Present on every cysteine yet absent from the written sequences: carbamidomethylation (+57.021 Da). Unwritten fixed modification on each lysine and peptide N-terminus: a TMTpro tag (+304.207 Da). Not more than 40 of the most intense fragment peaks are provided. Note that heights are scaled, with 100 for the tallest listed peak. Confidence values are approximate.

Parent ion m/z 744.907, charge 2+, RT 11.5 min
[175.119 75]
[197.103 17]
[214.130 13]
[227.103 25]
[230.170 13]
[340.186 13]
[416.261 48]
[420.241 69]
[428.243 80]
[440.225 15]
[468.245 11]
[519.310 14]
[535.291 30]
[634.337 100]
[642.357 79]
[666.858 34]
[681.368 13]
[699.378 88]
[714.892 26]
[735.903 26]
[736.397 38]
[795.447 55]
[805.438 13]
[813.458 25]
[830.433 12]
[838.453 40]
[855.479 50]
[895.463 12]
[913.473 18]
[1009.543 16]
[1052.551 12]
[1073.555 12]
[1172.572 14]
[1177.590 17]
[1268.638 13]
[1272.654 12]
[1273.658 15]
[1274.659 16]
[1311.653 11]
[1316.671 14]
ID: DVDGRPEIQR (confidence 99%)
Chemical formula: C56[13C]7H106N18[15N]2O21; Intensity explained: 63%; Species: Rattus norvegicus; Neutral mass: 1487.799 Da
Annotation:
- y1, 175.119
- y3, 416.261
- y5, 642.357
- y7, 855.479
- y7++, 428.243
- y9++, 535.291
- b1, 420.241
- b2, 519.310
- b3, 634.337
- b7, 1073.555
- y7-NH3, 838.453
- y9-NH3, 1052.551
- b5-NH3, 830.433
- precursor-H2O++, 735.903
- precursor-NH3++, 736.397
- int. GR, 214.130
- int. PE, 227.103
- int. PEI, 340.186
- int. GRPE, 440.225
- int. PEIQ, 468.245

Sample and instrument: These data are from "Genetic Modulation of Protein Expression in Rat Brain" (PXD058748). The specimen is from Rattus norvegicus. Conditions of this sample: material: whole brain. Enzymatic digestion was performed using trypsin. Recorded with HCD fragmentation (instrument: Orbitrap Fusion).